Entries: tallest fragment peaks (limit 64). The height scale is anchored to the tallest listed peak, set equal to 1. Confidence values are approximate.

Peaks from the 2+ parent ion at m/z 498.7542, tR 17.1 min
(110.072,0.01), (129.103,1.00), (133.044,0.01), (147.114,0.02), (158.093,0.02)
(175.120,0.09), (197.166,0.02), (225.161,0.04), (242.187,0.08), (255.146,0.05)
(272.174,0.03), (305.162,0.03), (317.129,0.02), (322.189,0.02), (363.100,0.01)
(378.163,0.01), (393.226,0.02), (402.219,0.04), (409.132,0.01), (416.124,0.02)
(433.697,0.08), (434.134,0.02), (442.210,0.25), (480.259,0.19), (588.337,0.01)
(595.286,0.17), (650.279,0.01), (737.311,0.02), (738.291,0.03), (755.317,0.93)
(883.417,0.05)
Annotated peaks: 755.317 y6 | 442.210 y7 2+ | 480.259 y4 | 595.286 y5 | 175.120 y1 | 242.187 b2 | 433.697 y7-NH3 2+ | 883.417 y7 | 402.219 b3 | 225.161 b2-NH3 | 738.291 y6-NH3 | 305.162 y2-NH3 | 158.093 y1-NH3 | 322.189 y2 | 737.311 y6-H2O | 434.134 internal C(+57.02)DSA | 393.226 y3 | 133.044 imm(C(cam)) | 378.163 y6 2+ | 363.100 internal C(+57.02)DS
Assignment: LKC(+57.02)DSAFR - very high
Modified residues: carbamidomethylation on C3; Molecular formula: C42H69N13O13S; Mass error: +8.0 ppm; Bonds covered: 7 of 7; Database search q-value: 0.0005; From protein: Cyclic GMP-AMP synthase (CGAS, Q8N884); Organism: Homo sapiens; Order taken from the database: none

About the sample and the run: The sample comes from Homo sapiens. Proteolysis: trypsin. These are HCD spectra acquired on Q Exactive.